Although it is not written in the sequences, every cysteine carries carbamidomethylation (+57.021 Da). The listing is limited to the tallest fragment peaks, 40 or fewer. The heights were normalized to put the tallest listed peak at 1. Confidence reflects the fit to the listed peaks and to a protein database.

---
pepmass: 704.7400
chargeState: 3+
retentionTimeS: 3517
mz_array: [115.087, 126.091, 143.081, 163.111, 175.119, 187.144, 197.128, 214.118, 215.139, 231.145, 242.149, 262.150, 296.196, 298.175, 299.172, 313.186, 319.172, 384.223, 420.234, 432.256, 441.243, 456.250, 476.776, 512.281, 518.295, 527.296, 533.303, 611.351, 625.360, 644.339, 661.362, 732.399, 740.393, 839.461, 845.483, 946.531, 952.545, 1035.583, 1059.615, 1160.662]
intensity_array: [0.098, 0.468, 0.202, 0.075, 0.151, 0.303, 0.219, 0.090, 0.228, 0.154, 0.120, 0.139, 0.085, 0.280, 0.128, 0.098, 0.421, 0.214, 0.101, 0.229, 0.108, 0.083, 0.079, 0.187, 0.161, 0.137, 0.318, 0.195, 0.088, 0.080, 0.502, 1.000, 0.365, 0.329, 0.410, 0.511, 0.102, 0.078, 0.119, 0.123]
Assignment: AAAK[Acetyl]GAVEVLTLTLAQTLGSR (secure, 99%)
PTMs: acetylation on K4
Molecular formula: C92H162N26O30
Precursor mass error: +1.5 ppm
Intensity explained: 92%
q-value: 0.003
Taxon: Streptomyces coelicolor
Cleavage: one end was not made by the enzyme
Residues the ladder does not order: none
What each peak is: 115.087 a2, 126.091 immonium K(ac)-NH3, 143.081 b2, 175.119 y1, 187.144 internal LT-CO, 197.128 internal LT-H2O, 214.118 b3, 215.139 internal LT, 242.149 internal AK[Acetyl], 262.150 y2, 299.172 internal AK[Acetyl]G, 313.186 internal AAK[Acetyl], 319.172 y3, 384.223 b4, 420.234 b9²⁺, 432.256 y4, 441.243 b5, 476.776 b10²⁺, 512.281 b6, 518.295 b11-H2O²⁺, 527.296 b11²⁺, 533.303 y5, 611.351 b7, 625.360 b13-H2O²⁺, 644.339 y6-NH3, 661.362 y6, 732.399 y7, 740.393 b8, 839.461 b9, 845.483 y8, 946.531 y9, 952.545 b10, 1035.583 b11-H2O, 1059.615 y10, 1160.662 y11

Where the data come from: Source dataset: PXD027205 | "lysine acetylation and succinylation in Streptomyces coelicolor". Source organism: Streptomyces coelicolor. Protein cleavage by trypsin. Fragment spectra were generated by HCD and measured on Q Exactive HF-X.